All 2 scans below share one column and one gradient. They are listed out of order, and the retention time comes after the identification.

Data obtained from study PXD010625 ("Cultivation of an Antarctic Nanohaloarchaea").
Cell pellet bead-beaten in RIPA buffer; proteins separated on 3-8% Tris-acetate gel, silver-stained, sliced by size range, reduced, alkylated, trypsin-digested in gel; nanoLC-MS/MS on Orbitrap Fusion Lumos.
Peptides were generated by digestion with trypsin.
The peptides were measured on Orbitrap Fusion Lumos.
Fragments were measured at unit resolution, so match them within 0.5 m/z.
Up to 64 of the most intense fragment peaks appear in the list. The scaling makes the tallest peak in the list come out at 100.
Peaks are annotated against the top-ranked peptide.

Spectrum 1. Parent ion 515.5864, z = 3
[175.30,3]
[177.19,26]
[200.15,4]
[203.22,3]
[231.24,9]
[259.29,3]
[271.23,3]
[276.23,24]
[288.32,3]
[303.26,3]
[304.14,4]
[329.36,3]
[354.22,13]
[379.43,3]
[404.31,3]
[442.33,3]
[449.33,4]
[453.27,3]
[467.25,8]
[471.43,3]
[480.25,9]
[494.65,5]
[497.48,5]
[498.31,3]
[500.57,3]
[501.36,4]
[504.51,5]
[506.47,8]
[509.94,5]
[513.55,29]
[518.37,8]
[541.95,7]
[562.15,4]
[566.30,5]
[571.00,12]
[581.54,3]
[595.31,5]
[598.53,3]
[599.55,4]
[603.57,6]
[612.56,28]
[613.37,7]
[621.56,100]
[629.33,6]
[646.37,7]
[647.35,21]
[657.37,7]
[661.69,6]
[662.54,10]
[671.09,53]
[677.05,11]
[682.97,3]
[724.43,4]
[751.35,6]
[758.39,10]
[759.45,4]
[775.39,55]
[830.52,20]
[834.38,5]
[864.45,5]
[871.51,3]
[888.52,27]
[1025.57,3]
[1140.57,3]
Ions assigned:
- y1+, 175.30
- a1+, 177.19
- a2+, 276.23
- y2+, 303.26
- b2+, 304.14
- b5++, 329.36
- y3+, 404.31
- y8++, 513.55
- y4+, 518.37
- y9++, 571.00
- y10++, 621.56
- y5+, 647.35
- b5+, 657.37
- y11++, 671.09
- b11-H2O++, 677.05
- y6-NH3+, 758.39
- y6-NH3+ 13C, 759.45
- y6+, 775.39
- y7-NH3+, 871.51
- y7+, 888.52
- y8+, 1025.57
- y9+, 1140.57
Best match: (cam)-FVTDHIQENTQR
Probability: 0.85
Eluted at 25.4 min

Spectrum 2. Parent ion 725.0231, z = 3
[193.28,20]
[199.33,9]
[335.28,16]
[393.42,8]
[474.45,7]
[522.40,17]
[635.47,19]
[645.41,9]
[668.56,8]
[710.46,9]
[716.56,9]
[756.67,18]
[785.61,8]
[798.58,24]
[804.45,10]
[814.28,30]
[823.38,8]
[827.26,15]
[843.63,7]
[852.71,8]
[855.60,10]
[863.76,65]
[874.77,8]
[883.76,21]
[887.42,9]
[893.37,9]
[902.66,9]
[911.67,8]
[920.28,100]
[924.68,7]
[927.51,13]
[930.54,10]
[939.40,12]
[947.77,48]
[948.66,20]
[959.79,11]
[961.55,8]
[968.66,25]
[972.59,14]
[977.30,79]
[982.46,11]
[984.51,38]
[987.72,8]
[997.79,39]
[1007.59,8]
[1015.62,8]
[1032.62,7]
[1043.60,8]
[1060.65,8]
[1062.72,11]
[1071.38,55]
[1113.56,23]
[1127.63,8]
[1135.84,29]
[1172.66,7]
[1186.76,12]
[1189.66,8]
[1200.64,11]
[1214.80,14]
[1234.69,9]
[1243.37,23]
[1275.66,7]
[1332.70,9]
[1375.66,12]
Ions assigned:
- a1+, 193.28
- b2+, 335.28
- y3+, 393.42
- b7++, 474.45
- y4+, 522.40
- y5+, 635.47
- b5-NH3+, 645.41
- y12++, 756.67
- y6+, 798.58
- y13++, 814.28
- y14++, 863.76
- y15++, 920.28
- y7+, 927.51
- b7-NH3+, 930.54
- b7+, 947.77
- b7+ 13C, 948.66
- y16++, 977.30
- y8+, 984.51
- a8+, 1032.62
- b8+, 1060.65
- y9+, 1113.56
- b9-NH3+, 1172.66
- b9+, 1189.66
- b11+, 1375.66
Best match: (cam)-YNLVDREIEGEYLEFAR
Probability: 0.85
Eluted at 37.3 min